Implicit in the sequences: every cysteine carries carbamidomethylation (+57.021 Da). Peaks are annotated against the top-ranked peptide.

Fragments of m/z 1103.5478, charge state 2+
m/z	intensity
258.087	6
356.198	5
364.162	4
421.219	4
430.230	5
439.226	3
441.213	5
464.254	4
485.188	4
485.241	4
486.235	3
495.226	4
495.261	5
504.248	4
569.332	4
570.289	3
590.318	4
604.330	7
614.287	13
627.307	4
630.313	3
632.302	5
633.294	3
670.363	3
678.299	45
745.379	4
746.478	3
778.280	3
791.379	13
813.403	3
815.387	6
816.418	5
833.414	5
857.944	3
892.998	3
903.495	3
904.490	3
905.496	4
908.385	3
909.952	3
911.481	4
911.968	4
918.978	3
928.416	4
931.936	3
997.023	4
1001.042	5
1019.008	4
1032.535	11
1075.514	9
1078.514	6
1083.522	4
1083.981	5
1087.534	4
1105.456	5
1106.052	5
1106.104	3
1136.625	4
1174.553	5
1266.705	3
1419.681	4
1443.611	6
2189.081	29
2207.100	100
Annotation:
* 364.16 = y3 +CGK
* 678.30 = y5 +WQ
* 791.38 = y6 +I
* 1032.54 = y8 +QI
* 485.24 = b4
* 632.30 = b5 +F
* 745.38 = b6 +L
* 1075.51 = b9 +SQD
* 1174.55 = b10 +V
* 909.95 = y15-NH3 2+
* 614.29 = b5-H2O
* 815.39 = b7-NH3
Rank 1: ELQNFLSQDVQIIWQCGK - strong
Modifications: only the fixed ones
Cleavages seen: 8 of 17
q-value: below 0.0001
Protein: UDP-N-acetylglucosamine--N-acetylmuramyl-(pentapeptide) pyrophosphoryl-undecaprenol N-acetylglucosamine transferase (murG, A5FIY3)
Position in protein: 213-230
Observed mass: 2205.081 Da
Order not shown by the fragments: E1-N4, S7-D9, Q11-I12, W14-Q15, C16-K18

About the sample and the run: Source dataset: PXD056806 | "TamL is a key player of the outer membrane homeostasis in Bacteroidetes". Source organism: Flavobacterium johnsoniae. Sample conditions: medium: CYE medium. The sample was digested using trypsin. Tandem mass spectra were obtained on timsTOF Pro.